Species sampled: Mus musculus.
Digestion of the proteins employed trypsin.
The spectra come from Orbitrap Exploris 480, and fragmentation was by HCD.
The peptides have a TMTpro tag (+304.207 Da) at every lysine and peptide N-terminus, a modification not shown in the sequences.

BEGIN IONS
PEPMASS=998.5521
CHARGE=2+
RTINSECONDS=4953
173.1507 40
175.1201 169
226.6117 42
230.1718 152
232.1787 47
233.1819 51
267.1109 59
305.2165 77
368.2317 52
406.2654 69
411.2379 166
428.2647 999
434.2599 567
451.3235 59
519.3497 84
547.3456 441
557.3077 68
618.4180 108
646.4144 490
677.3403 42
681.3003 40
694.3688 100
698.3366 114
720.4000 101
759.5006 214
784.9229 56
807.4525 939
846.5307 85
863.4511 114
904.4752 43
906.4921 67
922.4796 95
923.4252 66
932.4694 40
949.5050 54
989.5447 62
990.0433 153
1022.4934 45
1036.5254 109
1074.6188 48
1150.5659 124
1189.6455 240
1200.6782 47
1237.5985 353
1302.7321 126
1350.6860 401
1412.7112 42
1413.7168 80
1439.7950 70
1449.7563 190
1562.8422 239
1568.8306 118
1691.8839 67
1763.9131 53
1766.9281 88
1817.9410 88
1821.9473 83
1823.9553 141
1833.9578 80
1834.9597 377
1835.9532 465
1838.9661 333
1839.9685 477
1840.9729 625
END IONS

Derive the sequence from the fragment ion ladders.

The neutral mass of the precursor (m/z 998.5521, 2+) is 1995.090 Da.

The y series goes from the C-terminus, and its starting value is water plus a proton (19.018):
y1 175.1201: +156.1023 = R
y? 428.2647: +253.1446 = a gap (could be P + R, in either order)
y? 557.3077: +129.0430 = E
y? 694.3688: +137.0611 = H
y? 807.4525: +113.0837 = L/I
y? 922.4796: +115.0271 = D
y? 1036.5254: +114.0458 = N
y? 1150.5659: +114.0405 = N
y? 1237.5985: +87.0326 = S
y? 1350.6860: +113.0875 = L/I
y? 1449.7563: +99.0703 = V
y? 1562.8422: +113.0859 = L/I
Final y -> MH+: 433.25 = E with the terminal +304.21

b series, reading in from the N-terminus, initial value a proton (1.007):
b1 434.2599: +433.2526 = E with the terminal +304.21
b2 547.3456: +113.0857 = L/I
b3 646.4144: +99.0688 = V
b4 759.5006: +113.0862 = L/I
b5 846.5307: +87.0301 = S
b7 1074.6188: +228.0881 = a gap (could be M + P, or N + N, in either order)
b8 1189.6455: +115.0267 = D
b9 1302.7321: +113.0866 = L/I
b10 1439.7950: +137.0629 = H
b11 1568.8306: +129.0356 = E

Combined: ELVLSNNDLHE[253.1446]R. These steps give only the mass of each gap. L = Leu or Ile.

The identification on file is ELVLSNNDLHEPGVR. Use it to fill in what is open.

The gap of 253.1446 is PGV, calculated 253.143.
Peptide mass: 1995.071 Da (calculated).

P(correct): 99%
Assigned peaks: y1 = 175.12, y4 = 428.26, y5 = 557.31, y6 = 694.37, y7 = 807.45, y8 = 922.48, y9 = 1036.53, y10 = 1150.57, y11 = 1237.60, y12 = 1350.69, y13 = 1449.76, y14 = 1562.84, b1 = 434.26, b2 = 547.35, b3 = 646.41, b4 = 759.50, b5 = 846.53, b7 = 1074.62, b8 = 1189.65, b9 = 1302.73, b10 = 1439.80, b10²⁺ = 720.40, b11 = 1568.83, b11²⁺ = 784.92, y4-NH3 = 411.24, y6-NH3 = 677.34, y8-H2O = 904.48, a1 = 406.27, a2 = 519.35, a3 = 618.42, precursor-H2O²⁺ = 989.54, precursor-NH3²⁺ = 990.04, int. HE = 267.11, whole tag = 305.22